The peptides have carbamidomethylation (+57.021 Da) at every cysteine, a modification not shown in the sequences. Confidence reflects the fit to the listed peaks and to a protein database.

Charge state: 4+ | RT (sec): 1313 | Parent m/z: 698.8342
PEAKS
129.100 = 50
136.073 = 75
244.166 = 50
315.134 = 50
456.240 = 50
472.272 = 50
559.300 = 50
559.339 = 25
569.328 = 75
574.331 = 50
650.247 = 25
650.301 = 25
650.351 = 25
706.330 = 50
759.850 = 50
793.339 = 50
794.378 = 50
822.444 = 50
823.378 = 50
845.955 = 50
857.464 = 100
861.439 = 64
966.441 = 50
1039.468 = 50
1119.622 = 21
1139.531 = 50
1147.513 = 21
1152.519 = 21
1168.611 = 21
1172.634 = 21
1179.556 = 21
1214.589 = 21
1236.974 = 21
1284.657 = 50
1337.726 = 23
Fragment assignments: {"244.166": "y2", "456.240": "y4", "569.328": "y5", "861.439": "y7", "1139.531": "y9", "706.330": "b6", "966.441": "b18²⁺", "1039.468": "b19-NH3²⁺", "136.073": "immonium Y"}
Peptide matches:
  SRPFSMSASSSSDKVVDYYELPDPK, 90%
Chemical formula: C122H186N30O43S | Precursor error: +2.4 ppm | Bonds covered: 6 of 24 | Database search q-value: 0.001 | Precursor neutral mass: 2791.308 Da

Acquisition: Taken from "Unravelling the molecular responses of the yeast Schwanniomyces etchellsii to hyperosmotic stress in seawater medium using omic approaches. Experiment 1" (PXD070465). Conditions of this sample: organism: Schwanniomyces etchellsii; strain: CECT 11406; material: yeast cells. Proteins were digested with trypsin. Instrument: TripleTOF 6600+.